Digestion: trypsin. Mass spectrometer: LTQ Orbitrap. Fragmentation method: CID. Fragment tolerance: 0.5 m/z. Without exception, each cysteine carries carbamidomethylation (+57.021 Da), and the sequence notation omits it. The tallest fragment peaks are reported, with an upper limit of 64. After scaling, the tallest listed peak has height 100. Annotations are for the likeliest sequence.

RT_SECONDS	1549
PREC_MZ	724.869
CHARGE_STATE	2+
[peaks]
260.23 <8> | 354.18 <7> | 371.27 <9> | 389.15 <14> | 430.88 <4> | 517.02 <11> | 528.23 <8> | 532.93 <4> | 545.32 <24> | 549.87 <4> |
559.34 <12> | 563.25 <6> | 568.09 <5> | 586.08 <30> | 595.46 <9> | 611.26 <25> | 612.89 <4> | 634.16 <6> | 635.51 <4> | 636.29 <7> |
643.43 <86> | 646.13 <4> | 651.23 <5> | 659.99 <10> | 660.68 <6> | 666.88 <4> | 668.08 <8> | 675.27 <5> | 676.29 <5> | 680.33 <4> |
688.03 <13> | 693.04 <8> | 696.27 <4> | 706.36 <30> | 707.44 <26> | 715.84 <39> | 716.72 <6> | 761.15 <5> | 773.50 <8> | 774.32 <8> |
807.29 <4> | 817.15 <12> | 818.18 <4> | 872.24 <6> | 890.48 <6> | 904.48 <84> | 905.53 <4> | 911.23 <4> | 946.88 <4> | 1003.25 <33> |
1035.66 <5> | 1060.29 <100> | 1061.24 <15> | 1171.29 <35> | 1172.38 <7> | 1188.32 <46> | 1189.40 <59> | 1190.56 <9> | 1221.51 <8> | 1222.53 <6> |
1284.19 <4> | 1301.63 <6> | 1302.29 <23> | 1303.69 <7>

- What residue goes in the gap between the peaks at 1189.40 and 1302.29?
  The separation is 112.89, consistent with leucine or isoleucine (L/I) at residue mass 113.08.

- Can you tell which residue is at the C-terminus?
  Lysine, symbol K.

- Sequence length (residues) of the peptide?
  The peptide has 13 residues.

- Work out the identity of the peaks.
  y3 or b3 (389.15), a5 (517.02), b5-NH3 (528.23), b5 (545.32), y5 (559.34), y12++ (643.43), y6 (688.03), prec-H2O++ (715.84), b7 (761.15), y7 (817.15), y7 M+1 (818.18), b8-H2O (872.24), y8 (904.48), y8 M+1 (905.53), y9 (1003.25), y10 or b10 (1060.29), b11-H2O (1171.29), y11 (1188.32), b11 (1189.40), b11 M+1 (1190.56), b12 (1302.29)

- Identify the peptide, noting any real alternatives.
  YPQGVSEEGIEIK (confidence 0.99)

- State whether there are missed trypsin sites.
  There are none.

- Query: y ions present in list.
  y5, y6, y7, y8, y9, y11 and y12.